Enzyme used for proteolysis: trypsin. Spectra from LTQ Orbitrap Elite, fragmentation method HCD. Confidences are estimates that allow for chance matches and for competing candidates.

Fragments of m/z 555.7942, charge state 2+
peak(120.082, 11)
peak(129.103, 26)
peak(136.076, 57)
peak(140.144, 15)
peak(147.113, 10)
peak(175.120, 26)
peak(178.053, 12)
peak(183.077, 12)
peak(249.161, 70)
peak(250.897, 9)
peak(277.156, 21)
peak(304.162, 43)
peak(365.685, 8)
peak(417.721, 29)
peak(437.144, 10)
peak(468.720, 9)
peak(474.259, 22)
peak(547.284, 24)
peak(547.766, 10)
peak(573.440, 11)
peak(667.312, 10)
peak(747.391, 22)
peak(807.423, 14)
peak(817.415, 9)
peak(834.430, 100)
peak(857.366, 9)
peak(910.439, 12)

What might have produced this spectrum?
1. YLSSLKDQ[Deamidated]R, high, 99%

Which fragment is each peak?
834.430 = y7 | 249.161 = a2 | 136.076 = Y immonium | 304.162 = y2 | 417.721 = y7²⁺ | 175.120 = y1 | 547.284 = y4 | 474.259 = y8²⁺ | 747.391 = y6 | 277.156 = b2 | 807.423 = b7 | 817.415 = y7-NH3 | 365.685 = y6-NH3²⁺

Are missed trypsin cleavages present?
n = 1; after K6.